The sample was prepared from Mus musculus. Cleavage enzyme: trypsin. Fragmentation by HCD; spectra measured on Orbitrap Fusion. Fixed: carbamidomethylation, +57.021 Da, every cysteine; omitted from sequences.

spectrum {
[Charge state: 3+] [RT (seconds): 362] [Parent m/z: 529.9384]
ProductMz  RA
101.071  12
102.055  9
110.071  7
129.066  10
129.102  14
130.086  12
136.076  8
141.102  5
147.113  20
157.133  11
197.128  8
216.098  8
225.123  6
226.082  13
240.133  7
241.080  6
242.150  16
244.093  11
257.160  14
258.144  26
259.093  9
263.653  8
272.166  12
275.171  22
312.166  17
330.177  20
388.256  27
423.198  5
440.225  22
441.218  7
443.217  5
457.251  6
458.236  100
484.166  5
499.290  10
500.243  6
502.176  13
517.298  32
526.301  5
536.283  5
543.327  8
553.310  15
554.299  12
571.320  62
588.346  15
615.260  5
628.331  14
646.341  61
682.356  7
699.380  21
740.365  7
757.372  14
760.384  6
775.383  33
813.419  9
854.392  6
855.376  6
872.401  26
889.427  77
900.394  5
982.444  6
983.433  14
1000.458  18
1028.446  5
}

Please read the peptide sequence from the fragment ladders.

The precursor appears at m/z 529.9384 with charge 3+; its neutral mass is 1586.793 Da.

y ladder, starting at 19.018 for water plus a proton, read from the C-terminus:
y1 147.113: +128.095 = K
y2 275.171: +128.058 = Q
y3 388.256: +113.085 = L/I
y4 517.298: +129.042 = E
y5 646.341: +129.043 = E
y6 775.383: +129.042 = E
y7 889.427: +114.044 = N
Beyond the last y ion, up to the whole peptide (MH+): 698.37 = an unassigned stretch

Here is the b series, read from the N-terminus and starting from a proton (1.007):
b 330.177: +329.170 = an unassigned stretch
b 458.236: +128.059 = Q
b 571.320: +113.084 = L/I
b 699.380: +128.060 = Q
b 813.419: +114.039 = N

These steps get as far as <gap 329.170>QLQNEEELQK, leaving the gaps open. Any L could be I.

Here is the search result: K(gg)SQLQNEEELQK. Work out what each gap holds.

K(gg)S weighs 329.170, for the gap of 329.170.
Its calculated mass is 1586.790 Da, and the precursor gives 1586.793.

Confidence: 99%
Identified fragments: 147.113 y_1 | 275.171 y_2 | 388.256 y_3 | 517.298 y_4 | 646.341 y_5 | 775.383 y_6 | 889.427 y_7 | 330.177 b_2 | 458.236 b_3 | 571.320 b_4 | 699.380 b_5 | 813.419 b_6 | 129.102 y_1-H2O | 130.086 y_1-NH3 | 257.160 y_2-H2O | 258.144 y_2-NH3 | 499.290 y_4-H2O | 628.331 y_5-H2O | 757.372 y_6-H2O | 872.401 y_7-NH3 | 1000.458 y_8-NH3 | 500.243 y_8-H2O++ | 312.166 b_2-H2O | 440.225 b_3-H2O | 553.310 b_4-H2O | 554.299 b_4-NH3 | 682.356 b_5-NH3 | 543.327 a_4 | 216.098 int SQ | 226.082 int NE-H2O | 241.080 int EE-H2O | 242.150 int QL | 244.093 int NE | 259.093 int EE | 502.176 int NEEE | 101.071 imm. Q | 102.055 imm. E